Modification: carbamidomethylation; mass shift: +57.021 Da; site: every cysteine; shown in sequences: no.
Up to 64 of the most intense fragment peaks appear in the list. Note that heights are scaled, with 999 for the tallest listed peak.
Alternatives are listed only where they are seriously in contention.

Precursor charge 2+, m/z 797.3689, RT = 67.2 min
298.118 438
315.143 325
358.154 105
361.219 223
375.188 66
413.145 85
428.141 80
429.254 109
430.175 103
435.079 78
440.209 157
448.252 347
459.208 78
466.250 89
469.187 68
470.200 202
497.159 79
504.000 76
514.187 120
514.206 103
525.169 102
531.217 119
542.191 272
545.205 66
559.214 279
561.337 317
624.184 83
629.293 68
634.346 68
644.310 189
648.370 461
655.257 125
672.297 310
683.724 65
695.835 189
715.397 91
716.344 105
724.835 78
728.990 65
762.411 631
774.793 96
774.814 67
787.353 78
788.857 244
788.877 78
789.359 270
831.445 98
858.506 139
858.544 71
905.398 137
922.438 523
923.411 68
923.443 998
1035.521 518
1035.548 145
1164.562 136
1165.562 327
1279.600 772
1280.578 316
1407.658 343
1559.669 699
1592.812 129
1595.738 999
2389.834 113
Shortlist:
1. WQDELCNSLSSVR	near certain
Modified residues: only the fixed ones
Molecular formula: C66H104N20O24S
Calculated monoisotopic mass: 1592.7253 Da
Protein: ATP-dependent 6-phosphofructokinase (pfk1, O42938)
Location: 419-431
Organism: Schizosaccharomyces pombe
Observed mass: 1592.723 Da
Order taken from the database: S11-R13
Fragment annotation: 298.12 is b(2)-NH3, 315.14 is b(2), 361.22 is y(3), 375.19 is int(SLSS), 413.15 is b(3)-NH3, 430.18 is b(3), 448.25 is y(4), 531.22 is a(4), 542.19 is b(4)-NH3, 559.21 is b(4), 561.34 is y(5), 648.37 is y(6), 672.30 is b(5), 762.41 is y(7), 788.86 is precursor-NH3++, 789.36 is precursor-NH3++ M+1, 905.40 is y(8)-NH3, 922.44 is y(8), 1035.52 is y(9), 1164.56 is y(10), 1279.60 is y(11), 1407.66 is y(12)

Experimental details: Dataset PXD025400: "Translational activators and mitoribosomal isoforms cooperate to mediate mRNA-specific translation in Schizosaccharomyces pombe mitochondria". The sample derives from Schizosaccharomyces pombe 927. Proteins were cut into peptides with trypsin. Data were collected on timsTOF Pro.